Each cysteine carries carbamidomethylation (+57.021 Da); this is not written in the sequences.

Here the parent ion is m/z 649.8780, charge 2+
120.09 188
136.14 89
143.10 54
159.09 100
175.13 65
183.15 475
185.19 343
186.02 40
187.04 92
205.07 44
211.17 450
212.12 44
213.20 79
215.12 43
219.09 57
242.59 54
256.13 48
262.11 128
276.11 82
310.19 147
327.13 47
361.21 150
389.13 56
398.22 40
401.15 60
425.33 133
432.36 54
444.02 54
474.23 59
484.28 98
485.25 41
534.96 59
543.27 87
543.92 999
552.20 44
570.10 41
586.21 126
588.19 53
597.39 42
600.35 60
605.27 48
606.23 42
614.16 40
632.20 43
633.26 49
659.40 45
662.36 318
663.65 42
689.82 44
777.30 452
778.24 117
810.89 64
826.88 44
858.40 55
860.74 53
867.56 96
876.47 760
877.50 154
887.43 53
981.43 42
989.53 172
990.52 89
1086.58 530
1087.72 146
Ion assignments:
175.13  y1
185.19  a2
213.20  b2
262.11  y2
310.19  b3
361.21  y3
474.23  y4
543.92  y10^2
600.35  y11^2
605.27  y5
662.36  y6
777.30  y7
778.24  y7 iso1
858.40  y8-H2O
876.47  y8
877.50  y8 iso1
989.53  y9
990.52  y9 iso1
1086.58  y10
1087.72  y10 iso1
Putative peptide: VIPLVDGMIVSR (prob. 0.99)
PTMs: none
Precursor error: -1.0 ppm
Share of listed intensity explained: 58%
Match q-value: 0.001
Protein match: Ral GTPase-activating protein subunit beta (RALGAPB, Q86X10)
Position in protein: 1416-1427
Taxon: Homo sapiens
Neutral mass: 1297.741 Da
Peptide ends: one end was not made by the enzyme

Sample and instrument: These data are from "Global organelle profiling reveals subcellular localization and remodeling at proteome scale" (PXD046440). Organisms in this study: Homo sapiens and Human coronavirus OC43. The study maps the subcellular location of human proteins by immuno-capture of organelles and subcellular structures from HEK293 cells carrying CRISPR-introduced endogenous tags, followed by mass spectrometry. It also profiles how protein localization changes after infection with coronavirus OC43. A centrifugation-based nuclear/organelle/cytosol fractionation complements the immunoprecipitations. The sample: strain: HEK293; material: cells. Enzyme: trypsin. The instrument in this experiment was Orbitrap Fusion Lumos; ions were fragmented by HCD. Fragment m/z values are accurate only to about 0.5.